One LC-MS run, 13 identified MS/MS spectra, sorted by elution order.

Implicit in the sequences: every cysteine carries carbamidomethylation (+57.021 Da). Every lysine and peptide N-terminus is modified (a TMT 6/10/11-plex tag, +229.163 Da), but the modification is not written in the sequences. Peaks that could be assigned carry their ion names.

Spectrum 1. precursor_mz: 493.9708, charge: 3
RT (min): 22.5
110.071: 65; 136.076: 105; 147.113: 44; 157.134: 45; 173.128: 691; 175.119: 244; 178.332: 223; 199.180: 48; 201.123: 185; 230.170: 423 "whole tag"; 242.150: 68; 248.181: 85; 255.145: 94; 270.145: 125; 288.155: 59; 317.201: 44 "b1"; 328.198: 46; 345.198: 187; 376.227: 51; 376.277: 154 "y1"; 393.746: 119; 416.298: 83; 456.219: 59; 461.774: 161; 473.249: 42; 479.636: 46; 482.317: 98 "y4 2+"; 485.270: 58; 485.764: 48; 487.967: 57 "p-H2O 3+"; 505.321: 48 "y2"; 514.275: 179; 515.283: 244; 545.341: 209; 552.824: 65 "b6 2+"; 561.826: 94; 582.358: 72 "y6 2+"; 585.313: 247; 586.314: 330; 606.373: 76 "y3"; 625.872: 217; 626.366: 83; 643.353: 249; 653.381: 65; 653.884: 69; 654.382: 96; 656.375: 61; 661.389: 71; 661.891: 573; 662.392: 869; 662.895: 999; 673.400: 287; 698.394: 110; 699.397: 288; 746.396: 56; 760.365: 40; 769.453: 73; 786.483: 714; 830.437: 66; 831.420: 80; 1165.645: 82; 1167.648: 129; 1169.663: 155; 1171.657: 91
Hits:
* SAEKTEK	0.90

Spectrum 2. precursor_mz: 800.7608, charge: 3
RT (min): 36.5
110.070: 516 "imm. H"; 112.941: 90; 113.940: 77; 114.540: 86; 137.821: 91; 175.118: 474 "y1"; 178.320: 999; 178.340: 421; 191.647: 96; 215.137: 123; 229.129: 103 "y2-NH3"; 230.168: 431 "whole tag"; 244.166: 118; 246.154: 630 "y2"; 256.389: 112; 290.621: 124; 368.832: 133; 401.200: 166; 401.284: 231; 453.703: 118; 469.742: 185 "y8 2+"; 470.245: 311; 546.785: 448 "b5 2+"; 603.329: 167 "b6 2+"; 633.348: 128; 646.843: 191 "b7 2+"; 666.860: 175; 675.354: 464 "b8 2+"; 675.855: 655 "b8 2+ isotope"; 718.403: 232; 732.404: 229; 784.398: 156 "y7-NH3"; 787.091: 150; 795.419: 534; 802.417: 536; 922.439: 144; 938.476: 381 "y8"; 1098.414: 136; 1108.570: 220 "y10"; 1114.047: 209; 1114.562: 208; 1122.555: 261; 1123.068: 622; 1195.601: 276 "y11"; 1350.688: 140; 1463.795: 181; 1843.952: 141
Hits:
* SKCEELSGLHGQLQEAR	0.90

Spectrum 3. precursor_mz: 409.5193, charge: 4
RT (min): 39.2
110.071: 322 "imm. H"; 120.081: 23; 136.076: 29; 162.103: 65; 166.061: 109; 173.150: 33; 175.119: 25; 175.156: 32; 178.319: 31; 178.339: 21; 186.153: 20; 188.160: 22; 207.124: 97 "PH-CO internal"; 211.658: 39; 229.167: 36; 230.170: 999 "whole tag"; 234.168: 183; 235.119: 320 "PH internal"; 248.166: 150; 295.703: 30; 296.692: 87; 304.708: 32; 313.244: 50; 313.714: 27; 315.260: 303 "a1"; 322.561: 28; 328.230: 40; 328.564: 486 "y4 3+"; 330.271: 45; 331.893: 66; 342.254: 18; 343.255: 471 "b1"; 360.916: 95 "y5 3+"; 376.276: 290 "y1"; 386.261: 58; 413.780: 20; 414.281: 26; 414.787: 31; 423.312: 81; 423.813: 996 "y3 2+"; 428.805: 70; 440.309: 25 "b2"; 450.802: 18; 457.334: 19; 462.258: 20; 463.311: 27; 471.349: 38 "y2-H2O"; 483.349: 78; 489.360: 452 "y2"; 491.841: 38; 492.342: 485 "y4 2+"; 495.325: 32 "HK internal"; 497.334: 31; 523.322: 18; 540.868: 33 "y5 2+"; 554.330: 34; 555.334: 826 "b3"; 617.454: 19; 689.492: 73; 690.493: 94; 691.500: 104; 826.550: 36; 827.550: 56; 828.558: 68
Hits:
* IPDPHKLK	0.99

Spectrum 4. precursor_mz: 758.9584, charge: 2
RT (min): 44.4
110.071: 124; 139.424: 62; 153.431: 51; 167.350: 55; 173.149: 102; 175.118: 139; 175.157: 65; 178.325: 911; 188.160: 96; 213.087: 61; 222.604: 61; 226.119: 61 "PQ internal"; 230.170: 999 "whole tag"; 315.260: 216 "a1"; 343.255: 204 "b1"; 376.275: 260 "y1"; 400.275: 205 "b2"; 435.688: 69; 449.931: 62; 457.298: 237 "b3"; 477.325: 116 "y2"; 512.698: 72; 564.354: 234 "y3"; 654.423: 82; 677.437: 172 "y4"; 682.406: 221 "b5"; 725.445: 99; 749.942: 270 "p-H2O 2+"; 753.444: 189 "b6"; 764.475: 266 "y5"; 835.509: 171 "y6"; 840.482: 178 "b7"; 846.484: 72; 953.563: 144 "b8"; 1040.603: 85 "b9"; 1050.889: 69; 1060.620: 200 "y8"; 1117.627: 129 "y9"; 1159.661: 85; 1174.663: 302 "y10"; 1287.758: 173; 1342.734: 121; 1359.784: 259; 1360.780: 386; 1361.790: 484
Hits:
* LGGPQASLSTK	0.99

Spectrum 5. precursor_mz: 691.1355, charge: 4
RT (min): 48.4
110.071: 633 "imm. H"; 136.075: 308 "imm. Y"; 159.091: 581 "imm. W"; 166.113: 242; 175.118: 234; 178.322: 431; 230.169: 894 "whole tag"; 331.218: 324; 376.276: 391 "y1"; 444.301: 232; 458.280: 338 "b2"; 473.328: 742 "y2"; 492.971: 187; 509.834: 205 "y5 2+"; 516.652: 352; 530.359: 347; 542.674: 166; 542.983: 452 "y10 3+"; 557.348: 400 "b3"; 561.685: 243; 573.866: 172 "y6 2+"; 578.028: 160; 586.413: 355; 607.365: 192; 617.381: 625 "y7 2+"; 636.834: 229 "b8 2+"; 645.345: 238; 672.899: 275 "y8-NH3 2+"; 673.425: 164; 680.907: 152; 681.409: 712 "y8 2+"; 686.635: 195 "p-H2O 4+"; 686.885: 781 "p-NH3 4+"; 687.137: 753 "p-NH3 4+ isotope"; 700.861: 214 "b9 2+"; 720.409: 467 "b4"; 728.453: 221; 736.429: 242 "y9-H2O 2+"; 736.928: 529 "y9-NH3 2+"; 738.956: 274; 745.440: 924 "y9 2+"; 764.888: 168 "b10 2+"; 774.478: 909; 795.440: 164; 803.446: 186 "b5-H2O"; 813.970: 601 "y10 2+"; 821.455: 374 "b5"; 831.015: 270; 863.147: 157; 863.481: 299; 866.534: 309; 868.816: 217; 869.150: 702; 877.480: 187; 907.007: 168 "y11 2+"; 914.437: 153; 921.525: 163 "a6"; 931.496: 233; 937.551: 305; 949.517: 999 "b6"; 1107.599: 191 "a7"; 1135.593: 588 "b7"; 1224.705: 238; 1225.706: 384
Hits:
* LDVYTQWHQQSQSTKPK	0.99

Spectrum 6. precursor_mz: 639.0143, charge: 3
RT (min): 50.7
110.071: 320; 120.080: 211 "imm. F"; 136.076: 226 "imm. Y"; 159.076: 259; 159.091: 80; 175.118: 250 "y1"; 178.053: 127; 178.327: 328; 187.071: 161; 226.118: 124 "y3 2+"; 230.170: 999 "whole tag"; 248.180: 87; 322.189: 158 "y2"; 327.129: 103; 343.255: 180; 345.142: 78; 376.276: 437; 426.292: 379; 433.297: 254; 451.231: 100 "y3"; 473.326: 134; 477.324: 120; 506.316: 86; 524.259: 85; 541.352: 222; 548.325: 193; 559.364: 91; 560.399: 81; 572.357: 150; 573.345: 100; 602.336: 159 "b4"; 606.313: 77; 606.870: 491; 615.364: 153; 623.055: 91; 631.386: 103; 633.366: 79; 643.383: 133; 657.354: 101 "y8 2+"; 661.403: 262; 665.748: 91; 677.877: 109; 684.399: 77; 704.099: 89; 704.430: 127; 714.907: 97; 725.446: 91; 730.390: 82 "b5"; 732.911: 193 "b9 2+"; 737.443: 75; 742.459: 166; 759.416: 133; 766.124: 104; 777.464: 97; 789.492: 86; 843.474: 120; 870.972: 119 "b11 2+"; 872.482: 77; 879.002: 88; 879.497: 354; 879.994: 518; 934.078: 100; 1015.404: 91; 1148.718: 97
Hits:
* SLGDQYVKDEFR	0.90

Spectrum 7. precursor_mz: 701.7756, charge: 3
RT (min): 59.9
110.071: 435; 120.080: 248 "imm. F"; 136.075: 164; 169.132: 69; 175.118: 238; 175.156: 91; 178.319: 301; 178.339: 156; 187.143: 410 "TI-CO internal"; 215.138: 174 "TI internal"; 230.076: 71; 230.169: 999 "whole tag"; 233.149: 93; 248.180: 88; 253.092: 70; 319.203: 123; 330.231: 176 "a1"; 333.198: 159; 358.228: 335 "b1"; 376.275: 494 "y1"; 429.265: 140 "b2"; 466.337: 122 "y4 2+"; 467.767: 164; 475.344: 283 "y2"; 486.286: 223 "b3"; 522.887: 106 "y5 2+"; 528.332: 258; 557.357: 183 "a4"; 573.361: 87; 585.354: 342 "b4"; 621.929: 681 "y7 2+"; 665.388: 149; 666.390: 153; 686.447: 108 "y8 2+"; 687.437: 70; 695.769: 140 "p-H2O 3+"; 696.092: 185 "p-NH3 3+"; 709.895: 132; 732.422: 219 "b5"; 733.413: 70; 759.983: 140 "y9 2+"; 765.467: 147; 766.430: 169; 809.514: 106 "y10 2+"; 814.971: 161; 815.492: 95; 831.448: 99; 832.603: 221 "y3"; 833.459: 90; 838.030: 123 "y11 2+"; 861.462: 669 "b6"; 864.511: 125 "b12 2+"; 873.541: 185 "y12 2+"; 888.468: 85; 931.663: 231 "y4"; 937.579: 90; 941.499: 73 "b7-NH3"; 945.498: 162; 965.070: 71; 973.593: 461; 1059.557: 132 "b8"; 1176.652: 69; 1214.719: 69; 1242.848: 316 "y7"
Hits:
* QAGVFEPTIVKVK	0.99

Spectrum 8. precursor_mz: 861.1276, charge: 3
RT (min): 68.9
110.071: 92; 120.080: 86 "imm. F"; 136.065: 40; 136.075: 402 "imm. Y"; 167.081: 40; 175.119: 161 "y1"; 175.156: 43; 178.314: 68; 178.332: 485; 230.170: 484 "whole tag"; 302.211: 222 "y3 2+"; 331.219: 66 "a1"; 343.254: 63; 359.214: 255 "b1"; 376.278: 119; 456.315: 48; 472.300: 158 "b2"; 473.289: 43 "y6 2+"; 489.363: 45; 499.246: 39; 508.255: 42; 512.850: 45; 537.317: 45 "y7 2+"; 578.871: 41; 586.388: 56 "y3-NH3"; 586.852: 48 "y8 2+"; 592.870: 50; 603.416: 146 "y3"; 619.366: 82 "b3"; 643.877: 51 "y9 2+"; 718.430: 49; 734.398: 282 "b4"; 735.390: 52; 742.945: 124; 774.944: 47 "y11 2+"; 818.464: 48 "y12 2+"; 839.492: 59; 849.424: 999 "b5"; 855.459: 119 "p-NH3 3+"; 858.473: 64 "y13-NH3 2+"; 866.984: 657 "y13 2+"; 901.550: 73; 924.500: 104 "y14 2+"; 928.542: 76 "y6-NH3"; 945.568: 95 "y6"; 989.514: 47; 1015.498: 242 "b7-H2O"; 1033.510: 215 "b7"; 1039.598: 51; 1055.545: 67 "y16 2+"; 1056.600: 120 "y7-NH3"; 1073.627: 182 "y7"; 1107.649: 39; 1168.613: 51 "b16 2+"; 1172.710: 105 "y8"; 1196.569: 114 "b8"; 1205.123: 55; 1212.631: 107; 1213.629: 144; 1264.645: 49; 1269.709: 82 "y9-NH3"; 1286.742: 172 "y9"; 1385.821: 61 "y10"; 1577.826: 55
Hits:
* ELFDDPSYVNVQNLDKAR	0.99

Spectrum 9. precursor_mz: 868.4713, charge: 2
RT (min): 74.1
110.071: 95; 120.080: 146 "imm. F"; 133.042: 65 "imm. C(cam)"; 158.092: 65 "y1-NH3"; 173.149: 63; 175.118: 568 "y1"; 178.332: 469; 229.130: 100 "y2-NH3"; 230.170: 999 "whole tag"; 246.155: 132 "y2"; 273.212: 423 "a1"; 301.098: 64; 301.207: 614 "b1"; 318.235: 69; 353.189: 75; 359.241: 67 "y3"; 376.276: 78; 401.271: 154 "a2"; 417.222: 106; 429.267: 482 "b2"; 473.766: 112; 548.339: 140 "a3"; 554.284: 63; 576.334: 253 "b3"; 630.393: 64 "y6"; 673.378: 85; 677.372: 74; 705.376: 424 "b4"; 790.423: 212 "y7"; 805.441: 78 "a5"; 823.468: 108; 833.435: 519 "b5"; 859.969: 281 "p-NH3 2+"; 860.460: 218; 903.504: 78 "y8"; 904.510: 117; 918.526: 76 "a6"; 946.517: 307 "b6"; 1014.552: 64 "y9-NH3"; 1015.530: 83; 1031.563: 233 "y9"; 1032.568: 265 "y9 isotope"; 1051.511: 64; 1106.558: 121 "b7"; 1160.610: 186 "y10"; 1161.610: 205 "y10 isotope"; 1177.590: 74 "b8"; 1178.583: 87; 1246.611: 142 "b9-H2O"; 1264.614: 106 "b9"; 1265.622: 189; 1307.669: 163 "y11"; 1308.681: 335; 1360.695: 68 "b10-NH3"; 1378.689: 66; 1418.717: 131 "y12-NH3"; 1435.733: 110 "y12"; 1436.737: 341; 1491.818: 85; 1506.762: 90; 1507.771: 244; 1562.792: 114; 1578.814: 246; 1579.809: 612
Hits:
* AQFEQLCASLLAR	0.99

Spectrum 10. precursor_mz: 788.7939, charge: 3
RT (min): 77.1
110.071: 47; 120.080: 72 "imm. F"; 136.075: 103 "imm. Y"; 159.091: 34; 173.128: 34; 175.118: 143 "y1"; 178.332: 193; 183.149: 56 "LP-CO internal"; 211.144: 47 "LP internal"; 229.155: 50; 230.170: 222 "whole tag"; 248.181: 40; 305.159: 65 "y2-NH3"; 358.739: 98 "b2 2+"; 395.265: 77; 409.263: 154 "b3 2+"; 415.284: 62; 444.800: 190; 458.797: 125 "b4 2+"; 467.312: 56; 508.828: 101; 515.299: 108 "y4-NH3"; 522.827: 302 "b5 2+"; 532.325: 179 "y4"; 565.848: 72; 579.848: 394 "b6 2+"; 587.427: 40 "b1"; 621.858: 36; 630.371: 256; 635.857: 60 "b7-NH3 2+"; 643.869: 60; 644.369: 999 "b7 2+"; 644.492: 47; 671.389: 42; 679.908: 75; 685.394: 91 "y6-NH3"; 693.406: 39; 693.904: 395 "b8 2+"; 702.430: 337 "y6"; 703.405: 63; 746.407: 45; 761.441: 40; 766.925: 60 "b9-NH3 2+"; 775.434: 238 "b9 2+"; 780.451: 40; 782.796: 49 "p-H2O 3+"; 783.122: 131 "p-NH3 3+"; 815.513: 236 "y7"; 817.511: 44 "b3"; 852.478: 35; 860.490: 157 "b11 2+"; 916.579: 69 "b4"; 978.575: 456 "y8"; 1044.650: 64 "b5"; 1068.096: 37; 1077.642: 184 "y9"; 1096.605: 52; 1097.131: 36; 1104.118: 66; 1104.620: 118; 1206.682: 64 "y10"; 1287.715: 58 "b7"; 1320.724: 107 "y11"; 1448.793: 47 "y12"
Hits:
* KETVQNEVYLGLPIFR	0.99

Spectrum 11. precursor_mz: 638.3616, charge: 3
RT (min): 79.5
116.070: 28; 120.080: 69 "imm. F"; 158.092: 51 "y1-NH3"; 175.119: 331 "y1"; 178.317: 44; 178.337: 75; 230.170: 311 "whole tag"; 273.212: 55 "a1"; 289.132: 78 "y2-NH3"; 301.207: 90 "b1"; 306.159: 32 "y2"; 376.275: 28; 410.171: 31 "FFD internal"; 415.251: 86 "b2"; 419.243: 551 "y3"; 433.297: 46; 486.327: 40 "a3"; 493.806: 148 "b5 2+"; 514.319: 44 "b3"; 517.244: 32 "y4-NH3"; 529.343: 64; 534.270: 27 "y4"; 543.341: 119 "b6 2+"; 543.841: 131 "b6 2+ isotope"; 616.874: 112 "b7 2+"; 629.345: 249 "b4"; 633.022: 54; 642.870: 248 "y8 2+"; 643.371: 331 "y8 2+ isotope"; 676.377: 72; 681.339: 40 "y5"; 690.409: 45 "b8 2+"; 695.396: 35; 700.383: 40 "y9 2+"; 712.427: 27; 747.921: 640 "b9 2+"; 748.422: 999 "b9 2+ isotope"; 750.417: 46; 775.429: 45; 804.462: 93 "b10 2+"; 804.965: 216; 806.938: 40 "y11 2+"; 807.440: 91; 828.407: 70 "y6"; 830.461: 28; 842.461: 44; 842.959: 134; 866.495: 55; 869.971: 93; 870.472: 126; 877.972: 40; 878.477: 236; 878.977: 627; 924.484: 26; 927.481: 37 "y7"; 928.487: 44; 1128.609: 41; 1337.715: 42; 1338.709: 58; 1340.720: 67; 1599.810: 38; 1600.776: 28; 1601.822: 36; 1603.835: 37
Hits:
* ANVDKVFFDLMR	0.99

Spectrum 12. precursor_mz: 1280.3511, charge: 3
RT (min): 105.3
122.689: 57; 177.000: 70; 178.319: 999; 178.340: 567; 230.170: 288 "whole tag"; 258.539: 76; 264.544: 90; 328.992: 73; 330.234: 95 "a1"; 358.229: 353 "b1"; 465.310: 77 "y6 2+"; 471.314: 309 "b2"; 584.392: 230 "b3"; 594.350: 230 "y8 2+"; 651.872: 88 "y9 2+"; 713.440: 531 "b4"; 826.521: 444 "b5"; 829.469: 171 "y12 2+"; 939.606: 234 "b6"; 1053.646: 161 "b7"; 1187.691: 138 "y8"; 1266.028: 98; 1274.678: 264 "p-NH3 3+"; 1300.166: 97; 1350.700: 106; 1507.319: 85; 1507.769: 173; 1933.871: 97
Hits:
* QILEILNSTGVEYETFDILEDEEVRQGLK	0.90

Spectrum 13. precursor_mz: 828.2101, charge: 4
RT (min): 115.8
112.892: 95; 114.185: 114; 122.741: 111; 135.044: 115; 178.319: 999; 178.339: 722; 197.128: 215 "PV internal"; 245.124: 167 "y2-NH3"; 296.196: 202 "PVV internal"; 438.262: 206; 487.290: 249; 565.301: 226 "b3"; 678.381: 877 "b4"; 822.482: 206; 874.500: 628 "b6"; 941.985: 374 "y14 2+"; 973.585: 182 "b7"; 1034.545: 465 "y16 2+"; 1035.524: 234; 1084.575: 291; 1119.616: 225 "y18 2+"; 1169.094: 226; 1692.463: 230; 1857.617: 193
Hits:
* MFGIPVVVAVNAFKTDTESELDLISR	0.90

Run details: The specimen is from Homo sapiens. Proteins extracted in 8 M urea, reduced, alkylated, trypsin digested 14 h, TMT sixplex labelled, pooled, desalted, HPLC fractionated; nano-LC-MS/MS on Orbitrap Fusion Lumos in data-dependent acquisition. Experimental condition: material: cultured cells. The digestion used trypsin. Tandem mass spectra were obtained on Orbitrap Fusion Lumos by means of HCD fragmentation.